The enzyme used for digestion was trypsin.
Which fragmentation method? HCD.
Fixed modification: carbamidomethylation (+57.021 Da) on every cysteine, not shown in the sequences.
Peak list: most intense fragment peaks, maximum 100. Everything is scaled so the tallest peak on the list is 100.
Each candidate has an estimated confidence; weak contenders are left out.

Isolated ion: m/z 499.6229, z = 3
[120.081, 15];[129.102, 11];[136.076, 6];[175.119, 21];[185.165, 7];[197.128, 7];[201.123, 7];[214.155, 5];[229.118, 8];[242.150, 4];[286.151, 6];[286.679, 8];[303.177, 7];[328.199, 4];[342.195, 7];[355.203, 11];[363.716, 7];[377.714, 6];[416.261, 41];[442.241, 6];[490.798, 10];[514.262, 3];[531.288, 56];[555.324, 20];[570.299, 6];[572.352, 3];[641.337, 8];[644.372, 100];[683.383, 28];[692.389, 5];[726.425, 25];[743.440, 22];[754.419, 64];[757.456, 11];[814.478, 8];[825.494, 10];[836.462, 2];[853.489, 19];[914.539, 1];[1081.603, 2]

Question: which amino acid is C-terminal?
The residue is arginine (R).

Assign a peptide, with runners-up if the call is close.
LGRLDQAVLDLQR (confidence 99%)

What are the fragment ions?
y1 at 175.119, y2 at 303.177, y3 at 416.261, y4 at 531.288, y5 at 644.372, y6 at 743.440, y7 at 814.478, y12++ at 692.389, b5 at 555.324, b6 at 683.383, b6++ at 342.195, b7 at 754.419, b7++ at 377.714, b8 at 853.489, b10 at 1081.603, y2-NH3 at 286.151, y4-NH3 at 514.262, b8-NH3 at 836.462, a7 at 726.425, a8 at 825.494, int LD-CO at 201.123, int LQ-CO at 214.155, int LD at 229.118, int LQ at 242.150, int GRLD at 442.241

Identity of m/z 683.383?
The peak at m/z 683.383 is the ion b6, which here means the first 6 residues (LGRLDQ), charge 1+.

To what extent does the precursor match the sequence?
theoretical_mz=499.6230; error=-0.1 ppm.

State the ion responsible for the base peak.
The identity of the m/z 644.372 peak is y5: the last 5 residues (LDLQR), charge 1+.

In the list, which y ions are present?
y1, y2, y3, y4, y5, y6, y7 and y12.